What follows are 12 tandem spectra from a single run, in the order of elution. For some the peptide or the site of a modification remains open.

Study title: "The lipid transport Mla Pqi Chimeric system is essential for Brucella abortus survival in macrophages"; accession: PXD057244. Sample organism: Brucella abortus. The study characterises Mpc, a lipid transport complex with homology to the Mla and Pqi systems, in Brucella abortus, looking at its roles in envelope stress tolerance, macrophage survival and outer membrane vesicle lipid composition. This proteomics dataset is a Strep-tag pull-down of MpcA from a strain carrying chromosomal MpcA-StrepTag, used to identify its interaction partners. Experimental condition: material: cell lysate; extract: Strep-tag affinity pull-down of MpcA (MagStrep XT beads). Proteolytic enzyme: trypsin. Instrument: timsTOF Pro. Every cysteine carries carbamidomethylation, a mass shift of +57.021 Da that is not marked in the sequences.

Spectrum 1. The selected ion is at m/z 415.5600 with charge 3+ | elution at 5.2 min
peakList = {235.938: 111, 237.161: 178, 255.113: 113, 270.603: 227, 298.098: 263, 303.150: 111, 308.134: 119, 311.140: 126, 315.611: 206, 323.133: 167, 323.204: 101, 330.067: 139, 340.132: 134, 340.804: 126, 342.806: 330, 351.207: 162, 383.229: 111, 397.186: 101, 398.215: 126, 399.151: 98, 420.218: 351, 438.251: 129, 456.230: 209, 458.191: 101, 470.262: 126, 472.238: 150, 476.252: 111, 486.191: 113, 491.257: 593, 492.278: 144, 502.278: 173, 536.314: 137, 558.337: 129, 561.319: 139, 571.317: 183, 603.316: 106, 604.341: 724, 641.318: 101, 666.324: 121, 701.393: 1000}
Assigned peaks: 420.218 y4 | 491.257 y5 +A | 604.341 y6 +L | 701.393 y7 +P | 351.207 y7^2 | 641.318 b6 | 399.151 b4-NH3 | 383.229 int. PLAT
Interpretation: DKDGKPLATGSR (90%)
Modified residues: none | Matched intensity: 40%

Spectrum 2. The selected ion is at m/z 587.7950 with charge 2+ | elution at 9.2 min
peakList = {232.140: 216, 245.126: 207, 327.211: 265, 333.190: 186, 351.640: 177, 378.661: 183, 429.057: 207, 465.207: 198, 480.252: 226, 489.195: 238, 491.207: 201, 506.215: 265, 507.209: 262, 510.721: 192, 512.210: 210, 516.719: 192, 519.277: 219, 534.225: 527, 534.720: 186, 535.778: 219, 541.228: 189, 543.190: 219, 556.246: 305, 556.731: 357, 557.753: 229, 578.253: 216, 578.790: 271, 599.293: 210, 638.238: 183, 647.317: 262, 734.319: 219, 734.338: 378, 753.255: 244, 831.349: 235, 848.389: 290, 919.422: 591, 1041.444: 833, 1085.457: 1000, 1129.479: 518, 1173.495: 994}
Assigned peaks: 647.317 y5 | 734.338 y6 +S | 848.389 y7 +N | 919.422 y8 +A | 831.349 y7-NH3 | 578.790 prec-H2O^2
Interpretation: AALANSEQSQR (90%)
Modified residues: none | Matched intensity: 16%

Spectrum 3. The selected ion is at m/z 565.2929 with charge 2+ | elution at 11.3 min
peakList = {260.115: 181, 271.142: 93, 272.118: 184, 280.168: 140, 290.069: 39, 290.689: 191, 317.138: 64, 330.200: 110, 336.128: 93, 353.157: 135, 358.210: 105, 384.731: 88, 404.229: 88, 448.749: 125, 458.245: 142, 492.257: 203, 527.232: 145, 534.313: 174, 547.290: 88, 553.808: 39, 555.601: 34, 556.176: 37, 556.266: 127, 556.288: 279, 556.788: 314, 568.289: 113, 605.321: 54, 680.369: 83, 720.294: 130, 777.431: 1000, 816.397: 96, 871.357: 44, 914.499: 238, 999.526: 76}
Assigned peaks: 404.229 y4 | 680.369 y6 +LY | 777.431 y7 +P | 914.499 y8 +H | 353.157 b3 +QSH | 448.749 y8-H2O^2 | 492.257 y9-H2O^2 | 336.128 b3-NH3 | 556.288 prec-H2O^2 | 556.788 prec-NH3^2
Interpretation: QSHPLYASAR (90%)
Modified residues: none | Matched intensity: 51%

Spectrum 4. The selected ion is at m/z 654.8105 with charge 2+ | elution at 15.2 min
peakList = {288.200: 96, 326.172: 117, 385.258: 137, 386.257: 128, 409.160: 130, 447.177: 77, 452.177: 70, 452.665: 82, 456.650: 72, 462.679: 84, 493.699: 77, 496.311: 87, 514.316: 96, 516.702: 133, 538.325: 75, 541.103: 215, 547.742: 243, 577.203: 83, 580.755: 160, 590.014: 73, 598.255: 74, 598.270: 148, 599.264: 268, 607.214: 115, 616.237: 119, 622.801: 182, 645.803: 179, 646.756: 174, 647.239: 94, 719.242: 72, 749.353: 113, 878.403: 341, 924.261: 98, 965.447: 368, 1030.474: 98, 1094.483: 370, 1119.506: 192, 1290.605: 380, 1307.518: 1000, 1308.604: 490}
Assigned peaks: 288.200 y2 +LR | 749.353 y6 | 878.403 y7 +E | 965.447 y8 +S | 1094.483 y9 +E | 547.742 y9^2 | 598.270 y10^2 +T | 1030.474 y9-CH4SO | 326.172 b3-H2O | 645.803 prec-H2O^2 | 1308.604 prec
Interpretation: LTESEM(ox)NEALR (99%)
Modified residues: oxidation on M6 | Matched intensity: 36%

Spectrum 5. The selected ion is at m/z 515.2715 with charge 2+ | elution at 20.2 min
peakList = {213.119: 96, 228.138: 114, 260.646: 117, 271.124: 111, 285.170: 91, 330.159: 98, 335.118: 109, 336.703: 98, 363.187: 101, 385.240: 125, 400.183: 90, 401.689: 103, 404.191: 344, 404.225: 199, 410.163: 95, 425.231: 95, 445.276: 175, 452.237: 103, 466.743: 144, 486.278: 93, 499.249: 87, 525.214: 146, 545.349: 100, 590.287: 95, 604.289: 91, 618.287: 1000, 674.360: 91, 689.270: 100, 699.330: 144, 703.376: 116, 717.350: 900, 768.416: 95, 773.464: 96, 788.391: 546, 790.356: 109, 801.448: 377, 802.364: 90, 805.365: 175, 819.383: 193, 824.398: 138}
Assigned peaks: 404.191 y4 | 618.287 y6 +VD | 717.350 y7 +V | 788.391 y8 +A | 699.330 y7-H2O
Interpretation: GAIAVVDGDGR (90%)
Modified residues: none | Matched intensity: 41%

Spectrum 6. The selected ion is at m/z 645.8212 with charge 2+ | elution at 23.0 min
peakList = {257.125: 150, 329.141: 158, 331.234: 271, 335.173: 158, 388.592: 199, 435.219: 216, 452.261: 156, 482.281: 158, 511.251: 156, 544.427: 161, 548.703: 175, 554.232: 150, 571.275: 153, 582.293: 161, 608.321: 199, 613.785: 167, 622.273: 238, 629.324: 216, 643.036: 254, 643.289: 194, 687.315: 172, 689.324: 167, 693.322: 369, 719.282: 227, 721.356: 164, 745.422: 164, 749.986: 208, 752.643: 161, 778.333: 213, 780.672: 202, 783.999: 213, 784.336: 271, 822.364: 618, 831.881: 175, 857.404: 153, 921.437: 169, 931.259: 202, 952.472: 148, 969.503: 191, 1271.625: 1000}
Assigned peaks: 335.173 y3 +GMK | 693.322 y7 | 822.364 y8 +E | 921.437 y9 +V | 257.125 b2 +QQ
Interpretation: QQIVEAATDGMK (90%)
Modified residues: none | Matched intensity: 16%

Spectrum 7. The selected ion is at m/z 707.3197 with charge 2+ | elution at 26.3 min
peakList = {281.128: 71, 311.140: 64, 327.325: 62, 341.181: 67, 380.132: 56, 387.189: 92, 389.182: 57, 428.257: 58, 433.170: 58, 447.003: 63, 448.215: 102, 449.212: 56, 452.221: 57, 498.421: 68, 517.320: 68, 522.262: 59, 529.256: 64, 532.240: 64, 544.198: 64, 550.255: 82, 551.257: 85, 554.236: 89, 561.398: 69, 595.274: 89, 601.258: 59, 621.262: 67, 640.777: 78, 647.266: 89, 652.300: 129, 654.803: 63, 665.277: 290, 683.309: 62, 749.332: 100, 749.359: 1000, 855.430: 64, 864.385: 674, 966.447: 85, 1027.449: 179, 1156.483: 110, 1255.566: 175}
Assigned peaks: 448.215 y4 | 595.274 y5 +F | 652.300 y6 +G | 749.359 y7 +P | 864.385 y8 +D | 1027.449 y9 +Y | 1156.483 y10 +E | 1255.566 y11 +V | 387.189 b4 | 550.255 b5 +Y | 665.277 b6 +D | 532.240 b5-H2O | 647.266 b6-H2O | 433.170 int. YDPG
Interpretation: ASVEYDPGFGTDR (99%)
Modified residues: none | Matched intensity: 64%

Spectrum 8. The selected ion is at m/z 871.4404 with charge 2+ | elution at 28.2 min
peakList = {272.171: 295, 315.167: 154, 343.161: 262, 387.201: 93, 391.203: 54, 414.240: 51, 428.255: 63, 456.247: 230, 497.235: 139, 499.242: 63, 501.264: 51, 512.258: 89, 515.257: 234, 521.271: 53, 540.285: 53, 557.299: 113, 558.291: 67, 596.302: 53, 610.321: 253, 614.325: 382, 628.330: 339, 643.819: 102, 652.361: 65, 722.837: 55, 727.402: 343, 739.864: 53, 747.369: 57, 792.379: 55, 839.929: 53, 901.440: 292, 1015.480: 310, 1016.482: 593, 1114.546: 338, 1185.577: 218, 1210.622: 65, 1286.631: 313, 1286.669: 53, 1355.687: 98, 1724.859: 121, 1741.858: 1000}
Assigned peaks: 272.171 y2 +PR | 387.201 y3 +D | 515.257 y4 +Q | 614.325 y5 +V | 901.440 y8 +GET | 1015.480 y9 +N | 1114.546 y10 +V | 1185.577 y11 +A | 1286.631 y12 +T | 643.819 y12^2 | 343.161 b4 | 456.247 b5 +I | 557.299 b6 +T | 628.330 b7 +A | 727.402 b8 +V | 1355.687 b14 | 499.242 y9-H2O^2 | 610.321 b7-H2O | 315.167 a4
Interpretation: AGDVITAVNGETVQDPR (99%)
Modified residues: none | Matched intensity: 61%

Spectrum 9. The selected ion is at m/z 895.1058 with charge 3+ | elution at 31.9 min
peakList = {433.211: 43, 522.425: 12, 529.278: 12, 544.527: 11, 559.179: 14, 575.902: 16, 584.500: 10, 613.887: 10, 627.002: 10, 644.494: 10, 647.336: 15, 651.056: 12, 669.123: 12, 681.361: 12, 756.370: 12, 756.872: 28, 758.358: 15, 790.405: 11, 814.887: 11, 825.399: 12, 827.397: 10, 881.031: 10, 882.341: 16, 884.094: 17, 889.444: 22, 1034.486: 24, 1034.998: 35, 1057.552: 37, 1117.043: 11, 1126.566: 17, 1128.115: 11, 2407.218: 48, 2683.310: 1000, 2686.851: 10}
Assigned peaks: 790.405 y7 | 1057.552 y10 +PAV | 529.278 y10^2 | 2407.218 y23 | 433.211 b4 | 756.370 b14^2 | 1117.043 y21-H2O^2 | 889.444 prec-NH3^3 | 2683.310 prec
Interpretation: FEGVALKPHSGQMEDPAVLSENAEK (60%)

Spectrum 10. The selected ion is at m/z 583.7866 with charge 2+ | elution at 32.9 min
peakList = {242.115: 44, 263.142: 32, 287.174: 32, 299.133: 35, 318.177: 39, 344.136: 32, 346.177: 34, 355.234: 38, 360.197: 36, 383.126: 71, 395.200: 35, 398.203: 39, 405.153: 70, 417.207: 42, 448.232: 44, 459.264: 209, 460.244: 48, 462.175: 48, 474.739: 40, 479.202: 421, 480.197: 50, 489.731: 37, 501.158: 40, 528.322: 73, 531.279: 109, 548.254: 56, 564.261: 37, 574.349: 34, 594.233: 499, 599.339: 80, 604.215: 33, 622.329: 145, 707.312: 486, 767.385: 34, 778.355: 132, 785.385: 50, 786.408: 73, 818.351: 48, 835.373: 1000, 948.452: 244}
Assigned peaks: 479.202 y4 | 594.233 y5 +D | 707.312 y6 +L | 778.355 y7 +A | 835.373 y8 +G | 948.452 y9 +L | 474.739 y9^2 | 405.153 y3-NH3 | 462.175 y4-NH3 | 818.351 y8-NH3 | 355.234 int. LGAL
Interpretation: AFLGALDGSCR (99%)
Modified residues: only the fixed ones | Matched intensity: 65%

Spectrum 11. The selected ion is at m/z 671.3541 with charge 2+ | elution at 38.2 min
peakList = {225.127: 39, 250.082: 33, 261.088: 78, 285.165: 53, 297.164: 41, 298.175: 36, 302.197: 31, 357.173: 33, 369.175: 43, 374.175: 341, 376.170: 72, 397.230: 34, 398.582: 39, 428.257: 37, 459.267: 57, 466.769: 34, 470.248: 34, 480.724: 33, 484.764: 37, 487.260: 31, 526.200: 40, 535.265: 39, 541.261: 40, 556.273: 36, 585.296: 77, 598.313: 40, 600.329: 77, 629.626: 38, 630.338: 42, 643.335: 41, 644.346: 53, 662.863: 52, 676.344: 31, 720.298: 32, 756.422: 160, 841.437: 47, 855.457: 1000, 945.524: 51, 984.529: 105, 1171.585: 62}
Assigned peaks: 600.329 y5 | 855.457 y8 +PGT | 261.088 b2 +ME | 374.175 b3 +L | 487.260 b4 +L | 459.267 a4
Interpretation: MELLPGTPLNEK (90%)
Modified residues: none | Matched intensity: 50%

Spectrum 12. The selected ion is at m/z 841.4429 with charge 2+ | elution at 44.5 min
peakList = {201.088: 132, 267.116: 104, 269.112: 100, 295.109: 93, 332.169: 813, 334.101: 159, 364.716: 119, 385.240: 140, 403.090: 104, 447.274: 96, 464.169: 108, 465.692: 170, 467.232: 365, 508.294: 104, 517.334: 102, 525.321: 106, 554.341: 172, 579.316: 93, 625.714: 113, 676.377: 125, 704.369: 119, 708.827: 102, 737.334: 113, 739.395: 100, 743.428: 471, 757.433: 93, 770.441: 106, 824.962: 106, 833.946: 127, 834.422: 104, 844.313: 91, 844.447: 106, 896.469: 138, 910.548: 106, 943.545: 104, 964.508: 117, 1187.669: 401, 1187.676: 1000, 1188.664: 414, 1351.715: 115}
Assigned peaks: 517.334 y5 | 743.428 y7 +PE | 943.545 y9 +TV | 1187.669 y11 +PF | 1188.664 y11 13C
Interpretation: SIMYPFTVPEGLTVK (90%)
Modified residues: none | Matched intensity: 20%